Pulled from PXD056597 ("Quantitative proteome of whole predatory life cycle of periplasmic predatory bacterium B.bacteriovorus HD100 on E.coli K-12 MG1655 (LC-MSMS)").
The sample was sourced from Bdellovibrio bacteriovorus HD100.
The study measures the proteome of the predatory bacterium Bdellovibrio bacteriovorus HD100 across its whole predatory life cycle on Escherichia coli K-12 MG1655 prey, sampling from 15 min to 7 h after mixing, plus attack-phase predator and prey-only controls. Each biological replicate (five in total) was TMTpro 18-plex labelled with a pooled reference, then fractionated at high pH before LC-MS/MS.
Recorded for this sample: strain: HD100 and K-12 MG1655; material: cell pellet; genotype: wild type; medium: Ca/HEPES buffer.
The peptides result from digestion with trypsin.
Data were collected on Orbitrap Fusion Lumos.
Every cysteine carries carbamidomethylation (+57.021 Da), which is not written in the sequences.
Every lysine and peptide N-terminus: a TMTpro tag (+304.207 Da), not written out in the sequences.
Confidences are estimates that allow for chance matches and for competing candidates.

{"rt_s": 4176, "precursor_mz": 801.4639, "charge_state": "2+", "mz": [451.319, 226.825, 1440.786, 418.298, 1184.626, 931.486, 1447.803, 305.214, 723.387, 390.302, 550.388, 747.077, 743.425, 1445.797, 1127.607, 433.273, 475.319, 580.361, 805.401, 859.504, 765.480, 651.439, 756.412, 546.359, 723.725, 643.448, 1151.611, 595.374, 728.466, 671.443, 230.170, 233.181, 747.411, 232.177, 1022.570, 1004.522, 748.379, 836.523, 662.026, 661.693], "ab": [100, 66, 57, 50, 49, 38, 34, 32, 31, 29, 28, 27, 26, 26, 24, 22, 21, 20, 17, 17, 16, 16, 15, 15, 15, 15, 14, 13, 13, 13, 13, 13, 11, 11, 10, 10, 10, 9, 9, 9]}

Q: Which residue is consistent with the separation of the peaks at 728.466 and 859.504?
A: Gap 131.038: methionine (M), residue mass 131.040.

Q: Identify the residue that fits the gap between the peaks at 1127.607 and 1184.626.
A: Observed 57.019, residue mass 57.021, matched to glycine (G).

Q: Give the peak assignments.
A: 451.32: y1 | 580.36: y2 | 743.43: y3 | 931.49: y5 | 1127.61: y7 | 1184.63: y8 | 418.30: b1 | 475.32: b2 | 671.44: b4 | 728.47: b5 | 859.50: b6 | 1022.57: b7 | 1151.61: b8 | 390.30: a1 | 643.45: a4 | 305.21: whole tag

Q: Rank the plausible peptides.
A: LGPVGMYEK - confident